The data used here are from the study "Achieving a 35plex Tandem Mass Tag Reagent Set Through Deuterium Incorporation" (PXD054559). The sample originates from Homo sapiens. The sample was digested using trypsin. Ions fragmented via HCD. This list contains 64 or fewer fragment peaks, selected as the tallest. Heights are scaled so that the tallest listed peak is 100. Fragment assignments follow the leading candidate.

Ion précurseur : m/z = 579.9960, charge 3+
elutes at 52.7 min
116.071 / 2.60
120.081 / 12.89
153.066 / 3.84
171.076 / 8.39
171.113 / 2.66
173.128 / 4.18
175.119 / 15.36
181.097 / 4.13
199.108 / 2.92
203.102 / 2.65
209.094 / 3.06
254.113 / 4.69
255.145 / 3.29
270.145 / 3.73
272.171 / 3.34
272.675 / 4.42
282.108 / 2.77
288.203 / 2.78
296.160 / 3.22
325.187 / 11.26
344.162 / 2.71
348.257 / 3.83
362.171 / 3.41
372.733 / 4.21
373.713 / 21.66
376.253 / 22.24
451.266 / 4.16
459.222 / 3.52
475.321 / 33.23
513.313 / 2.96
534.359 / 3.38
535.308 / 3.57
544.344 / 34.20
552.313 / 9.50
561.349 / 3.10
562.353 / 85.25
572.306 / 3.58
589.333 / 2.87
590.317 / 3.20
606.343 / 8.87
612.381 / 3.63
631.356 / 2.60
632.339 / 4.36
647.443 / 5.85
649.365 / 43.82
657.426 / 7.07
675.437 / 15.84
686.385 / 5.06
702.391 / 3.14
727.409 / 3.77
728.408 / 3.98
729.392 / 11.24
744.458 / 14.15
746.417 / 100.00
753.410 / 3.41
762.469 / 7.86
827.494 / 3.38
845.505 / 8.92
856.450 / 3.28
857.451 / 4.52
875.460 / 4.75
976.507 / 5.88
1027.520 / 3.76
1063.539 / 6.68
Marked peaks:
* 175.119 = y1 +R
* 288.203 = y2 +L
* 451.266 = y3 +Y
* 552.313 = y4 +T
* 649.365 = y5 +P
* 325.187 = y5^2+
* 746.417 = y6 +P
* 373.713 = y6^2+
* 875.460 = y7 +E
* 976.507 = y8 +T
* 1063.539 = y9 +S
* 632.339 = y11^2+ +SI
* 376.253 = b1 +(tmtpro)-A
* 475.321 = b2 +V
* 562.353 = b3 +S
* 675.437 = b4 +I
* 762.469 = b5 +S
* 631.356 = y5-H2O
* 728.408 = y6-H2O
* 729.392 = y6-NH3
* 857.451 = y7-H2O
* 544.344 = b3-H2O
* 657.426 = b4-H2O
* 744.458 = b5-H2O
* 845.505 = b6-H2O
* 348.257 = a1
* 534.359 = a3
* 647.443 = a4
* 171.113 = int PT-CO
* 181.097 = int PT-H2O
* 199.108 = int PT
* 296.160 = int PPT
* 344.162 = int PTY-H2O
* 362.171 = int PTY
* 459.222 = int PPTY
* 572.306 = int PPTYL
Peptide matches:
* (tmtpro)-AVSISTEPPTYLR (prob. 99%)
PTMs: a TMTpro tag on the N-terminus | Chemical formula: C72[13C]7H129N17[15N]2O24 | Calculated mass: 1736.9633 Da | Precursor error: +1.6 ppm | Matched intensity: 82% | Cleavages seen: 12 of 12 | Protein: SWI/SNF-related matrix-associated actin-dependent regulator of chromatin subfamily B member 1 (SMARCB1, Q12824) | Protein's organism: Homo sapiens | Neutral mass: 1736.966 Da | Stretches of unproven order: none